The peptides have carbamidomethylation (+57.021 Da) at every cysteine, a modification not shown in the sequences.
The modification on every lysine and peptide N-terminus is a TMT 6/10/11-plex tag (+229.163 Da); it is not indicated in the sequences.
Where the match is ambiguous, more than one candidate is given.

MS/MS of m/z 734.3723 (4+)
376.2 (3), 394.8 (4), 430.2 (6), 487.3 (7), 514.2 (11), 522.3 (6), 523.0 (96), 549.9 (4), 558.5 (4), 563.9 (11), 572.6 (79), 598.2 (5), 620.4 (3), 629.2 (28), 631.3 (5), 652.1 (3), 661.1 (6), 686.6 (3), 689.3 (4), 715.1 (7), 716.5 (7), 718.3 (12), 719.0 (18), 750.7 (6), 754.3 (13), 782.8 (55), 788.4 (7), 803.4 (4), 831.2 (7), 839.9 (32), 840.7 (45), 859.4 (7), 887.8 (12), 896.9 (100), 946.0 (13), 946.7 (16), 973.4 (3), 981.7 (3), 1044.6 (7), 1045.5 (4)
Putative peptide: AEGSDVANAVLDGADCIMLSGET[-18.0106]AK, 55% / AEGSDVANAVLDGADCIMLSGE[-18.0106]TAK, 20% / AEGSDVANAVLDGADCIMLS[-18.0106]GETAK, 10% / none of these, 15%
Measured neutral mass: 2933.460 Da
Ion assignments under the best match: {"896.9": "y15++", "523.0": "b9++", "572.6": "b10++", "782.8": "y13++", "839.9": "y14++", "629.2": "b11++", "946.0": "y16++", "754.3": "y12++", "718.3": "y11++", "487.3": "b3", "788.4": "b6", "716.5": "y5", "715.1": "b13++", "1044.6": "b9", "859.4": "b7", "803.4": "y6", "689.3": "b5", "1045.5": "b9 isotope", "686.6": "b12++", "376.2": "y1", "981.7": "y17++"}

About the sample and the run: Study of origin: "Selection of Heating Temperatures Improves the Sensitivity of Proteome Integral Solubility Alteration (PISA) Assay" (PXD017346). Organism: Homo sapiens. The sample: material: cell line lysate. Protein digestion was performed with trypsin. How were the spectra acquired? On Orbitrap Fusion, using CID. Fragment m/z values are accurate only to about 0.5.